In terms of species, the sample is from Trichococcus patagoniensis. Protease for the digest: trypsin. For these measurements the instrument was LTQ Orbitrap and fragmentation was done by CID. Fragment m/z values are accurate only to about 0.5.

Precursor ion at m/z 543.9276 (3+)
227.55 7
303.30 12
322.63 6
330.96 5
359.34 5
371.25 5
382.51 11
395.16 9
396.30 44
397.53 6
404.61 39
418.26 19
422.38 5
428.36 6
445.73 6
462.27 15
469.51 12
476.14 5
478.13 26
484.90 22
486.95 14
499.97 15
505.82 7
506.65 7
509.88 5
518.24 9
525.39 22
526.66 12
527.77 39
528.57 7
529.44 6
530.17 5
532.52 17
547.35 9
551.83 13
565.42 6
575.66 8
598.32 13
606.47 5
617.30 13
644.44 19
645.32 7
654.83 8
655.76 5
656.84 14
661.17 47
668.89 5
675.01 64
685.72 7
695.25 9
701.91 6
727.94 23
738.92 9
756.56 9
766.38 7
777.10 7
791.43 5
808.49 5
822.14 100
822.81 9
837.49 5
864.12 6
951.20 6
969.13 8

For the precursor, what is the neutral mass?
1628.761 Da; that is (m/z − 1.00728) times 3.

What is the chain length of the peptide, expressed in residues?
It contains 13 residues.

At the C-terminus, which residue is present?
R, that is, arginine.

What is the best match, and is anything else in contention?
1. LEDGLFFFNEDQR	99%

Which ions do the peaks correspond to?
- 418.26: y3
- 661.17: y5
- 404.61: y6^2
- 478.13: y7^2
- 551.83: y8^2
- 675.01: b6
- 822.14: b7
- 969.13: b8
- 484.90: b8^2

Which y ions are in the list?
y3, y5, y6, y7 and y8.

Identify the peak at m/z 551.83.
m/z 551.83 is due to y8^2, that is, the last 8 residues (FFFNEDQR), charge 2+.